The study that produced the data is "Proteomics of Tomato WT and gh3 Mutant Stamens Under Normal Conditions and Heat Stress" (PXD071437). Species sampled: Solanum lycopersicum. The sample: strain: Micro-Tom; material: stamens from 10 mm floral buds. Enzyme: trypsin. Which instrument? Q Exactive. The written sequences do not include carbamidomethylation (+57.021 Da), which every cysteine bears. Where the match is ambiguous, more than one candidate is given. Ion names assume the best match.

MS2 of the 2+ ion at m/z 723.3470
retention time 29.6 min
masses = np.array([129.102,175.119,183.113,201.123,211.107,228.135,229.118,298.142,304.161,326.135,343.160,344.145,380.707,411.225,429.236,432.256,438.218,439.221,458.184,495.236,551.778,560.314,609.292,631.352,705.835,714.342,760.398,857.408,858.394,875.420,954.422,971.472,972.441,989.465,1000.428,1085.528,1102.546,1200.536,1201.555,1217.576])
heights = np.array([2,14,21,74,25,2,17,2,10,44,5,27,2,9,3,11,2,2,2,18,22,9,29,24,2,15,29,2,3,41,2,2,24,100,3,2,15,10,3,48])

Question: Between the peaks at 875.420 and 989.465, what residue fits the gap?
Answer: Observed 114.045, residue mass 114.043, matched to asparagine (N).

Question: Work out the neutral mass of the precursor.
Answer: First m/z − 1.00728, then × 2: 1444.679 Da.

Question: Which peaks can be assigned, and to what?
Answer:
y1: 175.12
a2: 201.12
b2-H2O: 211.11
internal-IN: 228.14
b2: 229.12
y2: 304.16
b3-H2O: 326.14
internal-DIN: 343.16
b3: 344.15
y3: 432.26
y7(2+): 438.22
b4-H2O: 439.22
y8(2+): 495.24
y9(2+): 551.78
y4: 560.31
y10(2+): 609.29
y5: 631.35
precursor-H2O(2+): 714.34
y6: 760.40
y7-H2O: 857.41
y7-NH3: 858.39
y7: 875.42
y8-NH3: 972.44
y8: 989.47
y9-NH3: 1085.53
y9: 1102.55
y10: 1217.58

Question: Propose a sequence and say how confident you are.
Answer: EVDINDEAQKER (prob. 0.99)

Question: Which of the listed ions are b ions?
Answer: b2 and b3.

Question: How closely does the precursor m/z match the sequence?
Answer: Expected m/z 723.3470; deviation 0.0 ppm.

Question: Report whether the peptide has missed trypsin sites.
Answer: Yes; the enzyme missed 1, after K10.